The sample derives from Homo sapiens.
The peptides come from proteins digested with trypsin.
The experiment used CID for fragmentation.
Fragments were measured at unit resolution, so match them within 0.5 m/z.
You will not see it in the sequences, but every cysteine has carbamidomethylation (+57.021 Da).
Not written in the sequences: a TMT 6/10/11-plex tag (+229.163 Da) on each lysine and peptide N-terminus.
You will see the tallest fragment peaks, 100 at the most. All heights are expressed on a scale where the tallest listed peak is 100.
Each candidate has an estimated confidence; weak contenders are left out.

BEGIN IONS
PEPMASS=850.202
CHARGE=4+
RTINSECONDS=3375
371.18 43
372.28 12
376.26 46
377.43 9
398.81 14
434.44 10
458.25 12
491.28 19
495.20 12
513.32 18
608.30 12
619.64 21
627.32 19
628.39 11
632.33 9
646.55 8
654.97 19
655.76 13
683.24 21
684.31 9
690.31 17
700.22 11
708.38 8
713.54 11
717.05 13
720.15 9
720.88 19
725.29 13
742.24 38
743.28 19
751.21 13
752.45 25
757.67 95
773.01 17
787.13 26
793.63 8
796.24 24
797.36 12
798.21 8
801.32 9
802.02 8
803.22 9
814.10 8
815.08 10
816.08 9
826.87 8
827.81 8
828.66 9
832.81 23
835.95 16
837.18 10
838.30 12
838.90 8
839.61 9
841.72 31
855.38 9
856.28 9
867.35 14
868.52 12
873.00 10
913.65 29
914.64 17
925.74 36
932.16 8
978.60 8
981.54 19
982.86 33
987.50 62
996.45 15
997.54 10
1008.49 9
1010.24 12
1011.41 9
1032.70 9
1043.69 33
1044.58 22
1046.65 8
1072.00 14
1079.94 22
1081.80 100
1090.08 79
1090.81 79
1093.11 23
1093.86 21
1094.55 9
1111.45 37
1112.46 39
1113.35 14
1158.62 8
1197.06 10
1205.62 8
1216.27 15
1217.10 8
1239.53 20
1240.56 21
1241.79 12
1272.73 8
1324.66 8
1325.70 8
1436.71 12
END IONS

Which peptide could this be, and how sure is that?
VEPQLAEDQPVHGDIDLVMNLIDNHK
Confidence: very high

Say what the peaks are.
y1 = 376.26; y1 13C = 377.43; b2 = 458.25; y2-18 = 495.20; y2 = 513.32; y3 = 627.32; b4 = 683.24; b4 13C = 684.31; y4-17 = 725.29; y4 = 742.24; y4 13C = 743.28; b5 = 796.24; b5 13C = 797.36; y5 = 855.38; b6 = 867.35; b14^2 = 873.00; y14^2 = 913.65; b7 = 996.45; b7 13C = 997.54; b17^2 = 1043.69; y17^2 = 1079.94; b18^2 = 1093.11; b8 = 1111.45; b19^2 = 1158.62; b9 = 1239.53

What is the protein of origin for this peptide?
Dystonin (DST, Q03001), residues 6833 to 6858.

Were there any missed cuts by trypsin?
None.

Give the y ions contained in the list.
y1, y2, y3, y4, y5, y14 and y17.